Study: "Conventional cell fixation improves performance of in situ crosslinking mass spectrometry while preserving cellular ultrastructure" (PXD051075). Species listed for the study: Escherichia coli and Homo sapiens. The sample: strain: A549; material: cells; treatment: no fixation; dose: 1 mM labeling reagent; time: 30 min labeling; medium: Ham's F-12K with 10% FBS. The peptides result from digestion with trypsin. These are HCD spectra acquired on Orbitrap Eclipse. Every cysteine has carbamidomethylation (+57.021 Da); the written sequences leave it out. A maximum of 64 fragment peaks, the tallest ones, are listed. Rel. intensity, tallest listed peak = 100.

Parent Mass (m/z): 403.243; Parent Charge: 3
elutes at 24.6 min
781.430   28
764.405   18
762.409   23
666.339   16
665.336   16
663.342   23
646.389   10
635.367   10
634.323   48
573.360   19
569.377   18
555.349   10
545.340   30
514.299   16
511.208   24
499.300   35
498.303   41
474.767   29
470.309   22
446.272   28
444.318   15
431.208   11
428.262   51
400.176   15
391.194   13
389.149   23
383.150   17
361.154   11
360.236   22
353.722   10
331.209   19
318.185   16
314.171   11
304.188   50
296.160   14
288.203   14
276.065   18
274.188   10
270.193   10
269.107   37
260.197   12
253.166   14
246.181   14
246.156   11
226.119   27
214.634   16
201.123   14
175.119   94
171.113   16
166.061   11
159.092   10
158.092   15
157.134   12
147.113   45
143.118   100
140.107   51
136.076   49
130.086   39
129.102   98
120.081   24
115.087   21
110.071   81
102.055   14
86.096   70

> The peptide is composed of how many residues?
9 residues long.

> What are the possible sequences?
LRVEHEK(prop)LK, probable, 90%

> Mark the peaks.
86.096 immonium L/I, 102.055 immonium E, 110.071 immonium H, 129.102 y1-H2O, 130.086 y1-NH3, 147.113 y1, 253.166 b2-NH3, 260.197 y2, 270.193 b2, 318.185 b5++, 444.318 y3, 470.309 a4, 474.767 b7++, 498.303 b4, 555.349 y4-H2O, 573.360 y4, 635.367 b5, 764.405 b6